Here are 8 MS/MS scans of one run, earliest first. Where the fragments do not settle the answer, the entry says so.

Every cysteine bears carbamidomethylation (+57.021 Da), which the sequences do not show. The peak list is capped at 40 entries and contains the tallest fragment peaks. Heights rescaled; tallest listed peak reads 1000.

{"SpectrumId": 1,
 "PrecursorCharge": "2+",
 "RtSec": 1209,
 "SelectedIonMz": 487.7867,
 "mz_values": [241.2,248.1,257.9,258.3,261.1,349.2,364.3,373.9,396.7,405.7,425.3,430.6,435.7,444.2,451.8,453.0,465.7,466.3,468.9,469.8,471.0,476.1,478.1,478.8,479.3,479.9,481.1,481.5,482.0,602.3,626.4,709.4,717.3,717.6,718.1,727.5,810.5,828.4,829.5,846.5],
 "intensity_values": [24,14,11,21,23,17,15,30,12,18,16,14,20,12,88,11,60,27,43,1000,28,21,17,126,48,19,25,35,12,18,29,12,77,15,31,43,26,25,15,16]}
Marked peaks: {"b2-NH3": 241.2, "b2": 258.3, "precursor-H2O 2+": 478.8, "b6": 626.4, "y7": 717.3, "b7": 727.5, "b8-H2O": 810.5, "b8": 828.4, "b8 13C": 829.5}
Proposed peptide: TRPGTITTK (moderate, 70%) / none of these (very low, 30%)
Neutral mass: 973.559 Da

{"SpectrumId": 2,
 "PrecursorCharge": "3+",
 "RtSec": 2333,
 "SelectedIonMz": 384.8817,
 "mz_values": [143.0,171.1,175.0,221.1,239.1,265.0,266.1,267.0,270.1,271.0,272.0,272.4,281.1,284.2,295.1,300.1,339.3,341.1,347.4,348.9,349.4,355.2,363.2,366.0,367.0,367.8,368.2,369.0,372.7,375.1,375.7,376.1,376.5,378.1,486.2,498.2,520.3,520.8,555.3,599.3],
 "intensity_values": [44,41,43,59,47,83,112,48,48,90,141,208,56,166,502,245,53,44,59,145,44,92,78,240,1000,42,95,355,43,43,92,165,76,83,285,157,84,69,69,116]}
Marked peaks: no ion series assigned
Proposed peptide: no peptide assigned
Neutral mass: 1151.623 Da

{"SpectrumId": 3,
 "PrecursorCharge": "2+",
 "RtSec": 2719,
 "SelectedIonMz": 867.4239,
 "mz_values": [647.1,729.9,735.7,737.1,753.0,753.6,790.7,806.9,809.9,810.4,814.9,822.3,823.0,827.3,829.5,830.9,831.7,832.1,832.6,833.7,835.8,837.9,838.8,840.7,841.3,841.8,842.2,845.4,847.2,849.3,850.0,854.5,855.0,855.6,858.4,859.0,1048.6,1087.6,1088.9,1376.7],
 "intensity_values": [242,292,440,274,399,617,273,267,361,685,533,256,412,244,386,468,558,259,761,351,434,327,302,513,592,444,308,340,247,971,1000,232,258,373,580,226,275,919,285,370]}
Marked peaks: {"b6": 647.1, "y7": 790.7, "precursor-H2O 2+": 858.4, "y10": 1087.6, "b13": 1376.7}
Proposed peptide: STDQSQPSIMSTLPNK (very low, 35%) / none of these (moderate, 65%)
Neutral mass: 1732.833 Da

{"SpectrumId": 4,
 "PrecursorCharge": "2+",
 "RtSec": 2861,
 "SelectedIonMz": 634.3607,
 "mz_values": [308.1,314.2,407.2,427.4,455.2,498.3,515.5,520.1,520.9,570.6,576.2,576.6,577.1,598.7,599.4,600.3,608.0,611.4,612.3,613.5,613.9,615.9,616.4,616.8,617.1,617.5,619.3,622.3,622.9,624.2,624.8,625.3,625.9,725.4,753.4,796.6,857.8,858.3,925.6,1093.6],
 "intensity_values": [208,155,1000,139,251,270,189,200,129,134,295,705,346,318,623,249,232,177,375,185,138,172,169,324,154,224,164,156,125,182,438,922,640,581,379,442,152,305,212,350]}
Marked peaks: {"b3-H2O": 308.1, "y2-NH3": 314.2, "y7 2+": 407.2, "y3-NH3 or a4": 427.4, "b4": 455.2, "y4-NH3 or a5": 498.3, "y4": 515.5, "y5-NH3": 611.4, "b6-H2O": 622.3, "precursor-H2O 2+": 625.3, "b7": 753.4, "y8-NH3": 925.6, "b10": 1093.6}
Proposed peptide: (pyro)-QTIEANLALRR (moderate, 80%) / none of these (very low, 20%)
Neutral mass: 1266.707 Da

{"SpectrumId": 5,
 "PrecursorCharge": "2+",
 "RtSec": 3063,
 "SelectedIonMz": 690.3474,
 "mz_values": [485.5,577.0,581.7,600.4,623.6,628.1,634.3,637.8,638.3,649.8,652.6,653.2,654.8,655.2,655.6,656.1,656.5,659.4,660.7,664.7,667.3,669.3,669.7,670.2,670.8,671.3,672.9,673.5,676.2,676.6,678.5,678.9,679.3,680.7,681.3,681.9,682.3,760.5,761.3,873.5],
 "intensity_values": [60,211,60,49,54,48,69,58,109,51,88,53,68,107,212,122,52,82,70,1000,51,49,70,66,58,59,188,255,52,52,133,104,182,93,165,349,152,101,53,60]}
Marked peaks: {"y12 2+ or b7-H2O": 655.2, "b7": 673.5, "precursor-H2O 2+": 681.3}
Proposed peptide: ATAKSTIEPCSSK (low, 45%) / ITEYLCDPLQK (very low, 25%) / none of these (very low, 30%)
The fragments do not clearly separate these candidates.
Neutral mass: 1378.680 Da

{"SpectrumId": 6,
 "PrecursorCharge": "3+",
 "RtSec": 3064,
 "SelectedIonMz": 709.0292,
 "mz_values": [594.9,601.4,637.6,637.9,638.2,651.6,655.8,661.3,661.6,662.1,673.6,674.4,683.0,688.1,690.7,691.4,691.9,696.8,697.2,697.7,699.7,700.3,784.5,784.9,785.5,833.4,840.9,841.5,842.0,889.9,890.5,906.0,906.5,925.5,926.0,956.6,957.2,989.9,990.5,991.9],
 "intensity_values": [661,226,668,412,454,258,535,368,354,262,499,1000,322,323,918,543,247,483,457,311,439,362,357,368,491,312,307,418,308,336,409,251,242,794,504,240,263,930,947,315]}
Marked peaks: no ion series assigned
Proposed peptide: unassigned
Neutral mass: 2124.066 Da

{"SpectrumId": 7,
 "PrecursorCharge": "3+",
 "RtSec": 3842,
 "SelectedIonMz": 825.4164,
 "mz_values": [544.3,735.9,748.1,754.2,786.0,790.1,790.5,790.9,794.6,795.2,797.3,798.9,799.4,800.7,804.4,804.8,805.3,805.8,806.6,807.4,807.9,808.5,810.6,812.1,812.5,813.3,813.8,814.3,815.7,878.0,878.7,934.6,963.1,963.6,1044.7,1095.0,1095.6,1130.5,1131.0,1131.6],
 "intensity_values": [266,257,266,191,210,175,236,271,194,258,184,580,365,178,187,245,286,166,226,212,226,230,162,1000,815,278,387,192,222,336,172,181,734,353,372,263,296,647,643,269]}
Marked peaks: {"y4": 544.3, "y12 2+": 735.9, "y20 3+": 754.2, "y15 2+": 878.0, "y16 2+": 934.6, "y17 2+": 963.1, "y18 2+": 1044.7, "y19 2+": 1095.0, "y20 2+": 1130.5}
Proposed peptide: TLATYGINAVCTHLGCVVPWNK (high, 90%)
Modified residues: only the fixed ones; Elemental formula: C110H172N30O31S2; Error: +1.1 ppm; Cleavages seen: 8 of 21; Neutral mass: 2473.227 Da

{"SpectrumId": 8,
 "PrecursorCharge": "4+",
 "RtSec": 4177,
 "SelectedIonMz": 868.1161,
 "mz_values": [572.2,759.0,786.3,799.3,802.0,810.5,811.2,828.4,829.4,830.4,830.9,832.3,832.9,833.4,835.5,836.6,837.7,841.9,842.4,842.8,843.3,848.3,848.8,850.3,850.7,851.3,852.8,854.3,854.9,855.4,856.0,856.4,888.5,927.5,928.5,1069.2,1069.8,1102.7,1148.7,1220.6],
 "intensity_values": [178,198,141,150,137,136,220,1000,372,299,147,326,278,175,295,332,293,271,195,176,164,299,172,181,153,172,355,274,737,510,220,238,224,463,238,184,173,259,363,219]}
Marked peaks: no ion series assigned
Proposed peptide: no peptide assigned
Neutral mass: 3468.435 Da

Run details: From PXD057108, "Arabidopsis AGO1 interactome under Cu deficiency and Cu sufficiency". This one is from Arabidopsis thaliana. The study searches for proteins interacting with ARGONAUTE 1 (AGO1) in Arabidopsis seedlings grown under copper deficiency or copper sufficiency. Twin-Strep-tagged AGO1 complexes from independent transgenic lines were affinity purified and identified by tandem MS, with a TST-GFP line as a control for nonspecific binding. Sample conditions: strain: Col-0; material: seedlings; time: 12 days growth; extract: Strep-Tactin affinity purification of TST-AGO1 complexes. The peptides result from digestion with trypsin. The mass spectrometer used was Orbitrap Fusion, with CID as the fragmentation method. Expect fragment mass errors of up to 0.5 m/z.